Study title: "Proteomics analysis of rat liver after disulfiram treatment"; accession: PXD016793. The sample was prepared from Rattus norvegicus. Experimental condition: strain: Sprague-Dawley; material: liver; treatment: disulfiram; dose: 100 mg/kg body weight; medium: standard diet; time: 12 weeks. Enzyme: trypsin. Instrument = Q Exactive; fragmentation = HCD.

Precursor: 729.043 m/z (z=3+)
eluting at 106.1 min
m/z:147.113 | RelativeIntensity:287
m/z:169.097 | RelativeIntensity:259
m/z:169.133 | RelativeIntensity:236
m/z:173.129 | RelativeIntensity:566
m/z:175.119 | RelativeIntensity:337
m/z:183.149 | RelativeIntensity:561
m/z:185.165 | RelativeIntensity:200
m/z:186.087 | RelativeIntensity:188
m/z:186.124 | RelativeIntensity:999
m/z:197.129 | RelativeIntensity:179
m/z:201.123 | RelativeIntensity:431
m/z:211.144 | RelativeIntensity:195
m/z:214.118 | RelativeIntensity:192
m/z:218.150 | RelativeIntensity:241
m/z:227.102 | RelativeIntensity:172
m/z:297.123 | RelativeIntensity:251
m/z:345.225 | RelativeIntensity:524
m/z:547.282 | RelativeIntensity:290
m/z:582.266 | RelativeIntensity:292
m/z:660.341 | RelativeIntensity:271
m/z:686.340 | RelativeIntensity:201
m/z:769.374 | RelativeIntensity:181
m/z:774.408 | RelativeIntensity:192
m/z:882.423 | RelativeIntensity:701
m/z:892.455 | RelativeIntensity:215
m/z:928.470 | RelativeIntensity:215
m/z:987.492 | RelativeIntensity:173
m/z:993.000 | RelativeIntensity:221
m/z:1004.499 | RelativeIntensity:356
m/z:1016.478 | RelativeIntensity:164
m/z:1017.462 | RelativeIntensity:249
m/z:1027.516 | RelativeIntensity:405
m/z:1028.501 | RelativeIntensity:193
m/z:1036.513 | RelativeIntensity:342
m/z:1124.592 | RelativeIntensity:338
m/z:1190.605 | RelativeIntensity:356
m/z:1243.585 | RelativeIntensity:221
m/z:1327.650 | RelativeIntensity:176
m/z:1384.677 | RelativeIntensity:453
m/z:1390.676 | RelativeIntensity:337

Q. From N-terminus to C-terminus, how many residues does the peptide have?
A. Length: 21 residues.

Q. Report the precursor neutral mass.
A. 2184.107 Da, calculated as (m/z − 1.00728) × 3.

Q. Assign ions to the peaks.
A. 175.12 y1 +R; 345.23 y3 +GL; 547.28 y5 +SD; 774.41 y7 +NL; 1004.50 y9 +TE; 1190.61 y11 +SV; 1327.65 y12 +H; 1384.68 y13 +G; 993.00 y19²⁺; 1036.51 y20²⁺ +S; 201.12 b2 +LS; 1027.52 y20-H2O²⁺; 173.13 a2

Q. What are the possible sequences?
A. LSSDTALLGHSVTENLSDGLR
Probability correct: 99%

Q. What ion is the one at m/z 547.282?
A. The peak at m/z 547.282 belongs to y5, i.e. the last 5 residues (SDGLR), charge 1+.

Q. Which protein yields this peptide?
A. ATP-binding cassette sub-family B member 10, mitochondrial (Abcb10, Q5FVL8), residues 240 to 260 (shared; other genes: 1).

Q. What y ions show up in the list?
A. y1, y3, y5, y7, y9, y11, y12, y13, y19 and y20.

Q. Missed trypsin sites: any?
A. There are none.